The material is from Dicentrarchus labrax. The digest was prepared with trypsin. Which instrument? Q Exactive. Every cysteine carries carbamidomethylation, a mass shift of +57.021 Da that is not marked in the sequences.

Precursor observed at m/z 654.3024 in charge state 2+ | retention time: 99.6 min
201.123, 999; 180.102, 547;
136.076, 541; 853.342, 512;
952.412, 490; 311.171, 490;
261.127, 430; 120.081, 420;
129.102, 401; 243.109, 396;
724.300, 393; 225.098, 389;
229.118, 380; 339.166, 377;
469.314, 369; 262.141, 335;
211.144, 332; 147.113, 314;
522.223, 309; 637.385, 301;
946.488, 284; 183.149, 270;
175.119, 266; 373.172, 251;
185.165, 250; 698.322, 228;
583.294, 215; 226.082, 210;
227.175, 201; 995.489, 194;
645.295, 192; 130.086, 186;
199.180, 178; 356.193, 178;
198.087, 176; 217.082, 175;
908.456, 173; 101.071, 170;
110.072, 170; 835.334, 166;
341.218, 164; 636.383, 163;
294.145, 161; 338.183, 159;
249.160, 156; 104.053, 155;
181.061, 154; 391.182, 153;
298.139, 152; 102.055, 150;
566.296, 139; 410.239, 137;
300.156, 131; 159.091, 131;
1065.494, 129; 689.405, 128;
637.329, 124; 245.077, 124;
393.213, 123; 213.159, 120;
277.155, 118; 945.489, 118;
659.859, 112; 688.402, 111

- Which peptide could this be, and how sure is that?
  #1 QNIVEAMMEDK, 99%

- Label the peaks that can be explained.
  101.07 -> a1, 102.06 -> immonium E, 104.05 -> immonium M, 129.10 -> y1-H2O, 130.09 -> y1-NH3, 147.11 -> y1, 225.10 -> b2-H2O, 226.08 -> b2-NH3, 243.11 -> b2, 262.14 -> y2, 300.16 -> internal VEA, 338.18 -> b3-H2O, 339.17 -> b3-NH3, 356.19 -> b3, 373.17 -> y3-H2O, 391.18 -> y3, 522.22 -> y4, 566.30 -> b5-H2O, 637.33 -> b6-H2O, 645.30 -> prec-H2O(2+), 724.30 -> y6, 835.33 -> y7-H2O, 853.34 -> y7, 952.41 -> y8, 1065.49 -> y9

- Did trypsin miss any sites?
  Count: 0.